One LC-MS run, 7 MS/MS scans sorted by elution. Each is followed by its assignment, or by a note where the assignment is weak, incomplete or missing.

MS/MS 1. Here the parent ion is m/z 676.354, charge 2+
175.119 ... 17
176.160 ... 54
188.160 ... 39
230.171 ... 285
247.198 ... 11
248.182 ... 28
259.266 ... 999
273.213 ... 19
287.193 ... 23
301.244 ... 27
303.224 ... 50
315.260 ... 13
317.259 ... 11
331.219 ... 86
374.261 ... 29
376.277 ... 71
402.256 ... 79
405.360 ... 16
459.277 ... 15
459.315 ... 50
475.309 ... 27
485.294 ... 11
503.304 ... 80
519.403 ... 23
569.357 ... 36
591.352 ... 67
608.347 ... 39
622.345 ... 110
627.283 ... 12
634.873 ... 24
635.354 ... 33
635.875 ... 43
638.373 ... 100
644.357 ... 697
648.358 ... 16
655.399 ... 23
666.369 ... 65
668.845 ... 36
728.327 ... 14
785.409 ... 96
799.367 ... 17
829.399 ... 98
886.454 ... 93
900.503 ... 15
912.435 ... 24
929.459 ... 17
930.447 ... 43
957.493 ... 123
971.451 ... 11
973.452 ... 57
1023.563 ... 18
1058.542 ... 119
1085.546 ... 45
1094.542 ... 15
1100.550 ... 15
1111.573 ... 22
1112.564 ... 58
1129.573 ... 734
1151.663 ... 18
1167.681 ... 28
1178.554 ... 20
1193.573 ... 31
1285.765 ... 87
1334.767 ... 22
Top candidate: [TMT6plex]-TATYM[Dioxidation]M[Oxidation]K[TMT6plex] (possible)
Marked peaks:
175.119 ... 17 unassigned
176.160 ... 54 unassigned
188.160 ... 39 unassigned
230.171 ... 285 intact tag
247.198 ... 11 unassigned
248.182 ... 28 unassigned
259.266 ... 999 unassigned
273.213 ... 19 unassigned
287.193 ... 23 unassigned
301.244 ... 27 unassigned
303.224 ... 50 a1
315.260 ... 13 unassigned
317.259 ... 11 unassigned
331.219 ... 86 b1
374.261 ... 29 a2
376.277 ... 71 y1
402.256 ... 79 b2
405.360 ... 16 unassigned
459.277 ... 15 unassigned
459.315 ... 50 y2-64
475.309 ... 27 a3
485.294 ... 11 b3-18
503.304 ... 80 b3
519.403 ... 23 unassigned
569.357 ... 36 unassigned
591.352 ... 67 unassigned
608.347 ... 39 unassigned
622.345 ... 110 y3-64
627.283 ... 12 unassigned
634.873 ... 24 unassigned
635.354 ... 33 unassigned
635.875 ... 43 unassigned
638.373 ... 100 a4
644.357 ... 697 parent-64^2+
648.358 ... 16 b4-18
655.399 ... 23 unassigned
666.369 ... 65 b4
668.845 ... 36 unassigned
728.327 ... 14 unassigned
785.409 ... 96 y4-64
799.367 ... 17 unassigned
829.399 ... 98 b5
886.454 ... 93 y5-64
900.503 ... 15 unassigned
912.435 ... 24 b6-64
929.459 ... 17 unassigned
930.447 ... 43 unassigned
957.493 ... 123 y6-64
971.451 ... 11 unassigned
973.452 ... 57 unassigned
1023.563 ... 18 unassigned
1058.542 ... 119 unassigned
1085.546 ... 45 unassigned
1094.542 ... 15 unassigned
1100.550 ... 15 unassigned
1111.573 ... 22 unassigned
1112.564 ... 58 unassigned
1129.573 ... 734 unassigned
1151.663 ... 18 unassigned
1167.681 ... 28 unassigned
1178.554 ... 20 unassigned
1193.573 ... 31 unassigned
1285.765 ... 87 unassigned
1334.767 ... 22 unassigned

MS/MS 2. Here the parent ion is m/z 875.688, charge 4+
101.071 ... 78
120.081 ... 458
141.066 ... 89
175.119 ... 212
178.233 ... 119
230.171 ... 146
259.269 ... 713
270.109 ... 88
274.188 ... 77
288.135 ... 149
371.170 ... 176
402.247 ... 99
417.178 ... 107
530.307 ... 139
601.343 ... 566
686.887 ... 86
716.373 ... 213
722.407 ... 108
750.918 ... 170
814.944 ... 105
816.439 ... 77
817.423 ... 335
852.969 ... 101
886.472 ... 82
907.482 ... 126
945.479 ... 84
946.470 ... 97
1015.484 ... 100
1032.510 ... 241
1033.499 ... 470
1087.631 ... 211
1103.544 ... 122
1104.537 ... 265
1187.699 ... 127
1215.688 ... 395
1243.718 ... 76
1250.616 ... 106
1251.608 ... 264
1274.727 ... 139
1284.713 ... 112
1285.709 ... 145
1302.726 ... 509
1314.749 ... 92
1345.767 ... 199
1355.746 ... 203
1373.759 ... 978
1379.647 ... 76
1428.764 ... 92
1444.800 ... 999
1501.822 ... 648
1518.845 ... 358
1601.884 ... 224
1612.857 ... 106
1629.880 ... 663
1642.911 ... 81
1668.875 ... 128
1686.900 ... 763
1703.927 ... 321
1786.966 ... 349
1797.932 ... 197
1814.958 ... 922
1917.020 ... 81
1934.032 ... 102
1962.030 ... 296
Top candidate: [TMT6plex]-K[TMT6plex]QN[Deamidated]QQSAAGQQGQFGTEFASETDAQQVR as its M+1 isotope (likely) / [TMT6plex]-K[TMT6plex]Q[Deamidated]NQQSAAGQQGQFGTEFASETDAQQVR as its M+1 isotope (unlikely)
Protein match: Small, acid-soluble spore protein gamma-type (sspE, Q9AH72)
Marked peaks (best match):
101.071 ... 78 imm. Q
120.081 ... 458 imm. F
141.066 ... 89 unassigned
175.119 ... 212 y1
178.233 ... 119 unassigned
230.171 ... 146 intact tag
259.269 ... 713 unassigned
270.109 ... 88 unassigned
274.188 ... 77 y2
288.135 ... 149 unassigned
371.170 ... 176 int. GQQG
402.247 ... 99 y3
417.178 ... 107 unassigned
530.307 ... 139 y4
601.343 ... 566 y5
686.887 ... 86 b9^2+
716.373 ... 213 y6
722.407 ... 108 unassigned
750.918 ... 170 b10^2+
814.944 ... 105 b11^2+
816.439 ... 77 unassigned
817.423 ... 335 y7
852.969 ... 101 unassigned
886.472 ... 82 unassigned
907.482 ... 126 b13^2+
945.479 ... 84 unassigned
946.470 ... 97 y8
1015.484 ... 100 y9-18
1032.510 ... 241 unassigned
1033.499 ... 470 y9
1087.631 ... 211 unassigned
1103.544 ... 122 unassigned
1104.537 ... 265 y10
1187.699 ... 127 unassigned
1215.688 ... 395 unassigned
1243.718 ... 76 unassigned
1250.616 ... 106 unassigned
1251.608 ... 264 y11
1274.727 ... 139 unassigned
1284.713 ... 112 unassigned
1285.709 ... 145 unassigned
1302.726 ... 509 unassigned
1314.749 ... 92 unassigned
1345.767 ... 199 unassigned
1355.746 ... 203 b9-17
1373.759 ... 978 unassigned
1379.647 ... 76 unassigned
1428.764 ... 92 unassigned
1444.800 ... 999 unassigned
1501.822 ... 648 unassigned
1518.845 ... 358 unassigned
1601.884 ... 224 unassigned
1612.857 ... 106 unassigned
1629.880 ... 663 unassigned
1642.911 ... 81 unassigned
1668.875 ... 128 b12-17
1686.900 ... 763 unassigned
1703.927 ... 321 unassigned
1786.966 ... 349 unassigned
1797.932 ... 197 unassigned
1814.958 ... 922 unassigned
1917.020 ... 81 unassigned
1934.032 ... 102 unassigned
1962.030 ... 296 unassigned

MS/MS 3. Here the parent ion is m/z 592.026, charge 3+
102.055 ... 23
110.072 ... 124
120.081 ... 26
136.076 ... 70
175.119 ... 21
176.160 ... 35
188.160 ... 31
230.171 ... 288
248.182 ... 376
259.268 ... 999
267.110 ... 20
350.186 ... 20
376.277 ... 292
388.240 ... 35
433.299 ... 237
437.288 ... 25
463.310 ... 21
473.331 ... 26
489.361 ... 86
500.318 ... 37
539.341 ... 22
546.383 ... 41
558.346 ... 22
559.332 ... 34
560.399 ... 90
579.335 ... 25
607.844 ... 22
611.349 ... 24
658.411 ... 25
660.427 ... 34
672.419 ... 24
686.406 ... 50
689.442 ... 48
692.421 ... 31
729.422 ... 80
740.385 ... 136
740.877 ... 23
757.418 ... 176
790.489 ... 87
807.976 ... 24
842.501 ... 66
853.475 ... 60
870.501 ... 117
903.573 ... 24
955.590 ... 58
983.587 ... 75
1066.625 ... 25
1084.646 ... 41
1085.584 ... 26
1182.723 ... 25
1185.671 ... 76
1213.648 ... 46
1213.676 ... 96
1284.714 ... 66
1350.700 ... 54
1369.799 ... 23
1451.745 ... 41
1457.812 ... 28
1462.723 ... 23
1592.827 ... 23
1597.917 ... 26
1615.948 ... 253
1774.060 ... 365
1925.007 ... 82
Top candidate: [TMT6plex]-NRQELITEALK[TMT6plex] as its M+1 isotope (confident)
Modifications: a TMT 6/10/11-plex tag on the N-terminus and a TMT 6/10/11-plex tag on K11
Theoretical neutral mass: 1772.0562 Da
Order taken from the database: N1-R2, Q3-E4
Marked peaks:
102.055 ... 23 imm. E
110.072 ... 124 unassigned
120.081 ... 26 unassigned
136.076 ... 70 unassigned
175.119 ... 21 unassigned
176.160 ... 35 unassigned
188.160 ... 31 unassigned
230.171 ... 288 intact tag
248.182 ... 376 unassigned
259.268 ... 999 unassigned
267.110 ... 20 unassigned
350.186 ... 20 unassigned
376.277 ... 292 y1
388.240 ... 35 unassigned
433.299 ... 237 unassigned
437.288 ... 25 unassigned
463.310 ... 21 unassigned
473.331 ... 26 unassigned
489.361 ... 86 y2
500.318 ... 37 b2
539.341 ... 22 unassigned
546.383 ... 41 unassigned
558.346 ... 22 unassigned
559.332 ... 34 unassigned
560.399 ... 90 y3
579.335 ... 25 unassigned
607.844 ... 22 unassigned
611.349 ... 24 b3-17
658.411 ... 25 unassigned
660.427 ... 34 unassigned
672.419 ... 24 y4-17
686.406 ... 50 unassigned
689.442 ... 48 y4
692.421 ... 31 unassigned
729.422 ... 80 a4
740.385 ... 136 b4-17
740.877 ... 23 unassigned
757.418 ... 176 b4
790.489 ... 87 y5
807.976 ... 24 unassigned
842.501 ... 66 unassigned
853.475 ... 60 b5-17
870.501 ... 117 b5
903.573 ... 24 y6
955.590 ... 58 a6
983.587 ... 75 b6
1066.625 ... 25 b7-18
1084.646 ... 41 unassigned
1085.584 ... 26 unassigned
1182.723 ... 25 unassigned
1185.671 ... 76 unassigned
1213.648 ... 46 unassigned
1213.676 ... 96 b8
1284.714 ... 66 b9
1350.700 ... 54 unassigned
1369.799 ... 23 unassigned
1451.745 ... 41 unassigned
1457.812 ... 28 unassigned
1462.723 ... 23 unassigned
1592.827 ... 23 unassigned
1597.917 ... 26 unassigned
1615.948 ... 253 unassigned
1774.060 ... 365 unassigned
1925.007 ... 82 unassigned

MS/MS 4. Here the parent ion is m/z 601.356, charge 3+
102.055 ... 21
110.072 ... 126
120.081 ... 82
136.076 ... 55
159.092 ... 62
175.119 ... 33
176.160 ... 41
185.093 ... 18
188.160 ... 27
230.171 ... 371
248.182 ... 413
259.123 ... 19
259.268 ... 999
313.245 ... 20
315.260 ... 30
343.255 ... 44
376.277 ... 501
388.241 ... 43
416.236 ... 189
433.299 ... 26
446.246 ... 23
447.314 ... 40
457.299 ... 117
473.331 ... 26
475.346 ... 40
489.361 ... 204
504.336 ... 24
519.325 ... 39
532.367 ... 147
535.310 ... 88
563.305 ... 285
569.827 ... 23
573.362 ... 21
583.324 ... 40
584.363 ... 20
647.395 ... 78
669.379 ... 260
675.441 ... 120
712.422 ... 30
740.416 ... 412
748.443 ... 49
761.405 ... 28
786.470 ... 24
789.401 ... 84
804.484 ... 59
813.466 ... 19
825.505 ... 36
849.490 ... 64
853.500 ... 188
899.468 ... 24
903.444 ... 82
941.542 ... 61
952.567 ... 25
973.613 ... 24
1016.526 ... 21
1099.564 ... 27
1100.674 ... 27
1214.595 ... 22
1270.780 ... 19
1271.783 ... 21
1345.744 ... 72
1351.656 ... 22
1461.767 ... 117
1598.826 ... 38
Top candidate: [TMT6plex]-LNPDAIVTTDGVK[TMT6plex] as its M+1 isotope (confident)
Modifications: a TMT 6/10/11-plex tag on the N-terminus and a TMT 6/10/11-plex tag on K13
Theoretical neutral mass: 1800.0399 Da
Protein match: Uncharacterized ABC transporter substrate-binding lipoprotein YvrC (yvrC, O34805)
Order taken from the database: P3-D4
Marked peaks:
102.055 ... 21 unassigned
110.072 ... 126 unassigned
120.081 ... 82 unassigned
136.076 ... 55 unassigned
159.092 ... 62 unassigned
175.119 ... 33 unassigned
176.160 ... 41 unassigned
185.093 ... 18 unassigned
188.160 ... 27 unassigned
230.171 ... 371 intact tag
248.182 ... 413 unassigned
259.123 ... 19 unassigned
259.268 ... 999 unassigned
313.245 ... 20 unassigned
315.260 ... 30 a1
343.255 ... 44 b1
376.277 ... 501 y1
388.241 ... 43 unassigned
416.236 ... 189 unassigned
433.299 ... 26 unassigned
446.246 ... 23 unassigned
447.314 ... 40 unassigned
457.299 ... 117 b2
473.331 ... 26 unassigned
475.346 ... 40 y2
489.361 ... 204 unassigned
504.336 ... 24 unassigned
519.325 ... 39 unassigned
532.367 ... 147 y3
535.310 ... 88 unassigned
563.305 ... 285 unassigned
569.827 ... 23 unassigned
573.362 ... 21 unassigned
583.324 ... 40 unassigned
584.363 ... 20 unassigned
647.395 ... 78 y4
669.379 ... 260 b4
675.441 ... 120 unassigned
712.422 ... 30 a5
740.416 ... 412 b5
748.443 ... 49 y5
761.405 ... 28 unassigned
786.470 ... 24 unassigned
789.401 ... 84 unassigned
804.484 ... 59 unassigned
813.466 ... 19 unassigned
825.505 ... 36 a6
849.490 ... 64 y6
853.500 ... 188 b6
899.468 ... 24 unassigned
903.444 ... 82 unassigned
941.542 ... 61 unassigned
952.567 ... 25 b7
973.613 ... 24 unassigned
1016.526 ... 21 unassigned
1099.564 ... 27 unassigned
1100.674 ... 27 unassigned
1214.595 ... 22 unassigned
1270.780 ... 19 unassigned
1271.783 ... 21 unassigned
1345.744 ... 72 unassigned
1351.656 ... 22 unassigned
1461.767 ... 117 unassigned
1598.826 ... 38 unassigned

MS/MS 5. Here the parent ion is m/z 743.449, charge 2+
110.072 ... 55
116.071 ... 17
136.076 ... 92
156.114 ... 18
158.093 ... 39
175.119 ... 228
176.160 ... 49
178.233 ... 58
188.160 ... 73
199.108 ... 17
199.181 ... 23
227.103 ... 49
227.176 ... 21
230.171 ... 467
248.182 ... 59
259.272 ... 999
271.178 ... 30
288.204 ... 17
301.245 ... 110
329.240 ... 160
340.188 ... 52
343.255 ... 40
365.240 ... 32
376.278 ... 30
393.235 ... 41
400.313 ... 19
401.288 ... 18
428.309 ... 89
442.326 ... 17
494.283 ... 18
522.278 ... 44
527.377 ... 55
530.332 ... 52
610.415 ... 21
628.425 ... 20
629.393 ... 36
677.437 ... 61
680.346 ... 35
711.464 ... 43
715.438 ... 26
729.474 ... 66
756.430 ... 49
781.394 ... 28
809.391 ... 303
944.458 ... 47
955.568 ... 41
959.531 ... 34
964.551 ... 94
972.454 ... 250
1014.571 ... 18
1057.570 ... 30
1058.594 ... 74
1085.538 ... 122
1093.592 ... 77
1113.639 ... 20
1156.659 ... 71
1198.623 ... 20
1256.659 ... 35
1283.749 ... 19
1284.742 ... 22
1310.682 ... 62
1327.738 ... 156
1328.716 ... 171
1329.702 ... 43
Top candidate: [TMT6plex]-VVVTTPELLER as its M+1 isotope (probable)
Modifications: a TMT 6/10/11-plex tag on the N-terminus
Theoretical neutral mass: 1483.8813 Da
Protein match: Acetyl-coenzyme A synthetase (acsA, P39062)
Order taken from the database: P6-E7, L8-E10
Marked peaks:
110.072 ... 55 unassigned
116.071 ... 17 unassigned
136.076 ... 92 unassigned
156.114 ... 18 unassigned
158.093 ... 39 y1-17
175.119 ... 228 y1
176.160 ... 49 unassigned
178.233 ... 58 unassigned
188.160 ... 73 unassigned
199.108 ... 17 unassigned
199.181 ... 23 unassigned
227.103 ... 49 unassigned
227.176 ... 21 unassigned
230.171 ... 467 intact tag
248.182 ... 59 unassigned
259.272 ... 999 unassigned
271.178 ... 30 unassigned
288.204 ... 17 unassigned
301.245 ... 110 a1
329.240 ... 160 b1
340.188 ... 52 int. PEL
343.255 ... 40 unassigned
365.240 ... 32 unassigned
376.278 ... 30 unassigned
393.235 ... 41 unassigned
400.313 ... 19 a2
401.288 ... 18 unassigned
428.309 ... 89 b2
442.326 ... 17 unassigned
494.283 ... 18 unassigned
522.278 ... 44 unassigned
527.377 ... 55 b3
530.332 ... 52 y4
610.415 ... 21 b4-18
628.425 ... 20 b4
629.393 ... 36 unassigned
677.437 ... 61 unassigned
680.346 ... 35 unassigned
711.464 ... 43 b5-18
715.438 ... 26 unassigned
729.474 ... 66 b5
756.430 ... 49 y6
781.394 ... 28 unassigned
809.391 ... 303 unassigned
944.458 ... 47 unassigned
955.568 ... 41 b7
959.531 ... 34 unassigned
964.551 ... 94 unassigned
972.454 ... 250 unassigned
1014.571 ... 18 unassigned
1057.570 ... 30 unassigned
1058.594 ... 74 unassigned
1085.538 ... 122 unassigned
1093.592 ... 77 unassigned
1113.639 ... 20 unassigned
1156.659 ... 71 y10
1198.623 ... 20 unassigned
1256.659 ... 35 unassigned
1283.749 ... 19 unassigned
1284.742 ... 22 unassigned
1310.682 ... 62 unassigned
1327.738 ... 156 unassigned
1328.716 ... 171 unassigned
1329.702 ... 43 unassigned

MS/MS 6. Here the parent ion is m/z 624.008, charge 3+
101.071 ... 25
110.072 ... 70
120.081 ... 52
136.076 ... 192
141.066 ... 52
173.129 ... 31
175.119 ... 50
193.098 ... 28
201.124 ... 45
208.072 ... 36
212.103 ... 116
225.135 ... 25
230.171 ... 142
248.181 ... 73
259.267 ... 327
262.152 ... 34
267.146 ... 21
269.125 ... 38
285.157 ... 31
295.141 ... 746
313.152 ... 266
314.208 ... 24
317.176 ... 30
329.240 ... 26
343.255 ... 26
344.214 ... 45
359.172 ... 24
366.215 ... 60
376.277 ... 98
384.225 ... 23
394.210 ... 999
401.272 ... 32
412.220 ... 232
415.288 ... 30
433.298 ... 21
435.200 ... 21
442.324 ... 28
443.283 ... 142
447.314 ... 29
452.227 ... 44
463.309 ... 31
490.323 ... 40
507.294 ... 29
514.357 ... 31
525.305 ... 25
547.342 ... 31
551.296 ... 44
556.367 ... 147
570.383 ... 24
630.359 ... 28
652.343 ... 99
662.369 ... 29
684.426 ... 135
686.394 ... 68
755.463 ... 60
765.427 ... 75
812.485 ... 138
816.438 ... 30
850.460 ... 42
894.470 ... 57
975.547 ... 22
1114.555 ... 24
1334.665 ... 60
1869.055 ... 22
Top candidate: [TMT6plex]-NVLQAGYELTVYNR as its M+1 isotope (confident)
Modifications: a TMT 6/10/11-plex tag on the N-terminus
Theoretical neutral mass: 1867.9995 Da
Protein match: Uncharacterized oxidoreductase YfjR (yfjR, O34969)
Order taken from the database: Y12-N13
Marked peaks:
101.071 ... 25 imm. Q
110.072 ... 70 unassigned
120.081 ... 52 unassigned
136.076 ... 192 imm. Y
141.066 ... 52 unassigned
173.129 ... 31 unassigned
175.119 ... 50 y1
193.098 ... 28 unassigned
201.124 ... 45 unassigned
208.072 ... 36 unassigned
212.103 ... 116 unassigned
225.135 ... 25 unassigned
230.171 ... 142 intact tag
248.181 ... 73 unassigned
259.267 ... 327 unassigned
262.152 ... 34 unassigned
267.146 ... 21 unassigned
269.125 ... 38 unassigned
285.157 ... 31 unassigned
295.141 ... 746 unassigned
313.152 ... 266 unassigned
314.208 ... 24 int. LTV
317.176 ... 30 unassigned
329.240 ... 26 unassigned
343.255 ... 26 unassigned
344.214 ... 45 b1
359.172 ... 24 unassigned
366.215 ... 60 unassigned
376.277 ... 98 unassigned
384.225 ... 23 unassigned
394.210 ... 999 unassigned
401.272 ... 32 unassigned
412.220 ... 232 unassigned
415.288 ... 30 a2
433.298 ... 21 unassigned
435.200 ... 21 y3-17
442.324 ... 28 unassigned
443.283 ... 142 b2
447.314 ... 29 unassigned
452.227 ... 44 y3
463.309 ... 31 unassigned
490.323 ... 40 unassigned
507.294 ... 29 unassigned
514.357 ... 31 unassigned
525.305 ... 25 unassigned
547.342 ... 31 unassigned
551.296 ... 44 y4
556.367 ... 147 b3
570.383 ... 24 unassigned
630.359 ... 28 unassigned
652.343 ... 99 y5
662.369 ... 29 unassigned
684.426 ... 135 b4
686.394 ... 68 unassigned
755.463 ... 60 b5
765.427 ... 75 y6
812.485 ... 138 b6
816.438 ... 30 unassigned
850.460 ... 42 unassigned
894.470 ... 57 y7
975.547 ... 22 b7
1114.555 ... 24 y9
1334.665 ... 60 unassigned
1869.055 ... 22 unassigned

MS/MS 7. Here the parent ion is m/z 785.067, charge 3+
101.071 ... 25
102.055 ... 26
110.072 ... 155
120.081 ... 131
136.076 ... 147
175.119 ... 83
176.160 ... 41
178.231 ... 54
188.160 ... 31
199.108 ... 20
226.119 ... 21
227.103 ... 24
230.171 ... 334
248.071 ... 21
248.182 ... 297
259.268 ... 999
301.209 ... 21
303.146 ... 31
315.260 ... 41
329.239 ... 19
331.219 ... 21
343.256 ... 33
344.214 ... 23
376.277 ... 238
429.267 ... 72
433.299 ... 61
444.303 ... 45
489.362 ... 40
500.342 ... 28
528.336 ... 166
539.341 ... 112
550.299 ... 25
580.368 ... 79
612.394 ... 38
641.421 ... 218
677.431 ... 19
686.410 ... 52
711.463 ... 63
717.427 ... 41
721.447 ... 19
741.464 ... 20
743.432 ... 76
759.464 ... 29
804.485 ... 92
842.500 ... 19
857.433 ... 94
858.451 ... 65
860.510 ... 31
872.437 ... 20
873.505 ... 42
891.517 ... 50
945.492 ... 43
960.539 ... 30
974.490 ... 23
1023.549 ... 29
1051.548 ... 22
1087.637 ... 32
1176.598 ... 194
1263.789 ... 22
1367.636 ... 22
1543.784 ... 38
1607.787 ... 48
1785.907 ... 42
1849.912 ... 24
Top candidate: [TMT6plex]-AQVLYSC[Carbamidomethyl]IDESN[Deamidated]GFYK[TMT6plex] (probable)
Modifications: a TMT 6/10/11-plex tag on the N-terminus, carbamidomethylation on C7, deamidation on N12 and a TMT 6/10/11-plex tag on K16
Theoretical neutral mass: 2352.1713 Da
Protein match: Phosphoserine aminotransferase (serC, P80862)
Order taken from the database: I8-E10
Marked peaks:
101.071 ... 25 imm. Q
102.055 ... 26 imm. E
110.072 ... 155 unassigned
120.081 ... 131 imm. F
136.076 ... 147 imm. Y
175.119 ... 83 unassigned
176.160 ... 41 unassigned
178.231 ... 54 unassigned
188.160 ... 31 unassigned
199.108 ... 20 unassigned
226.119 ... 21 unassigned
227.103 ... 24 unassigned
230.171 ... 334 intact tag
248.071 ... 21 unassigned
248.182 ... 297 unassigned
259.268 ... 999 unassigned
301.209 ... 21 b1
303.146 ... 31 unassigned
315.260 ... 41 unassigned
329.239 ... 19 unassigned
331.219 ... 21 unassigned
343.256 ... 33 unassigned
344.214 ... 23 unassigned
376.277 ... 238 y1
429.267 ... 72 b2
433.299 ... 61 unassigned
444.303 ... 45 unassigned
489.362 ... 40 unassigned
500.342 ... 28 a3
528.336 ... 166 b3
539.341 ... 112 y2
550.299 ... 25 unassigned
580.368 ... 79 unassigned
612.394 ... 38 unassigned
641.421 ... 218 b4
677.431 ... 19 unassigned
686.410 ... 52 y3
711.463 ... 63 unassigned
717.427 ... 41 unassigned
721.447 ... 19 unassigned
741.464 ... 20 unassigned
743.432 ... 76 y4
759.464 ... 29 unassigned
804.485 ... 92 b5
842.500 ... 19 unassigned
857.433 ... 94 unassigned
858.451 ... 65 y5
860.510 ... 31 unassigned
872.437 ... 20 unassigned
873.505 ... 42 b6-18
891.517 ... 50 b6
945.492 ... 43 y6
960.539 ... 30 unassigned
974.490 ... 23 unassigned
1023.549 ... 29 a7
1051.548 ... 22 b7
1087.637 ... 32 unassigned
1176.598 ... 194 unassigned
1263.789 ... 22 unassigned
1367.636 ... 22 unassigned
1543.784 ... 38 unassigned
1607.787 ... 48 unassigned
1785.907 ... 42 unassigned
1849.912 ... 24 unassigned

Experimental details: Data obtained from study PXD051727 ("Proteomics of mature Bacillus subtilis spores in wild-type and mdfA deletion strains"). Source species: Bacillus subtilis PY79. Recorded for this sample: strain: PY79; material: mature spores; extract: high pH reversed-phase peptide fraction; fraction: 4. Digest: trypsin. Instrument used: Orbitrap Fusion.